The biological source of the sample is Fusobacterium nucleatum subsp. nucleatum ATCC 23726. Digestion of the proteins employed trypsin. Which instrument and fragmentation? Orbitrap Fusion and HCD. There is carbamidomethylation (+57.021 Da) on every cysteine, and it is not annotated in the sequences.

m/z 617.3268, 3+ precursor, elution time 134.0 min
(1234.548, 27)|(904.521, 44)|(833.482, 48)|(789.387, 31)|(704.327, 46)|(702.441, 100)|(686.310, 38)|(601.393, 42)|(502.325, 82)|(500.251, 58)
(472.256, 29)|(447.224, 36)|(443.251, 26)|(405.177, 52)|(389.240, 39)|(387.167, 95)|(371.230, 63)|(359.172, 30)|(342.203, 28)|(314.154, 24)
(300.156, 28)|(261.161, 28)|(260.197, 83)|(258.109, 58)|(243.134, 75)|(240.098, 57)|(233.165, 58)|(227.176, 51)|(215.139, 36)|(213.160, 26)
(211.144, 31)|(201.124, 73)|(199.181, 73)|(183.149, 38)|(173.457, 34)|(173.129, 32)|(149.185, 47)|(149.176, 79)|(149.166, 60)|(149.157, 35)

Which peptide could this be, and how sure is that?
EQFIADLEAMTVLELK
Reliability: confident
Lower-ranked matches: none

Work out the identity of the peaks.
[(260.20, "y2"), (389.24, "y3"), (502.33, "y4"), (601.39, "y5"), (702.44, "y6"), (833.48, "y7"), (904.52, "y8"), (258.11, "b2"), (405.18, "b3"), (704.33, "b6"), (371.23, "y3-18"), (240.10, "b2-18"), (387.17, "b3-18"), (500.25, "b4-18"), (686.31, "b6-18"), (173.13, "internal TV-28"), (201.12, "internal TV"), (213.16, "internal VL"), (215.14, "internal LE-28"), (233.17, "internal FI-28"), (243.13, "internal LE"), (261.16, "internal FI"), (300.16, "internal IAD"), (342.20, "internal VLE"), (443.25, "internal TVLE"), (447.22, "internal FIAD")]

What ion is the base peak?
The peak at m/z 702.441 is the ion y6, which here means the last 6 residues (TVLELK), charge 1+.

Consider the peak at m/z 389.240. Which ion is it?
The peak at m/z 389.240 is the ion y3, which here means the last 3 residues (ELK), charge 1+.